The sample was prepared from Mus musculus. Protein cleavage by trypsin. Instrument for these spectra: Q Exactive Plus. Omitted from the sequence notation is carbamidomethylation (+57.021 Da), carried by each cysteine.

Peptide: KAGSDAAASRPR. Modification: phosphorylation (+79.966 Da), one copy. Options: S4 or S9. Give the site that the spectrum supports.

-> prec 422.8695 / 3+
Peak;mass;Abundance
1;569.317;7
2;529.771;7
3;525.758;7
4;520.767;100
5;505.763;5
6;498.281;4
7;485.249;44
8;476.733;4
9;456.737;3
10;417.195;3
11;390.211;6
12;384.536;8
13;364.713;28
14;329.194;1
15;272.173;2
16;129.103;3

The modification must be on S4, not on S9, to fit y6 2+ at 329.194 and y7 2+ at 364.713. Position of the modification: S4. Written out: KAGS[Phospho]DAAASRPR.

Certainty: 99%
Explained peaks: 520.767 y11-H3PO4 2+, 485.249 y10-H3PO4 2+, 364.713 y7 2+, 569.317 y5-NH3, 390.211 precursor-H3PO4 3+, 498.281 y4-NH3, 456.737 y9-H3PO4 2+, 417.195 precursor-NH3 3+, 272.173 y2, 329.194 y6 2+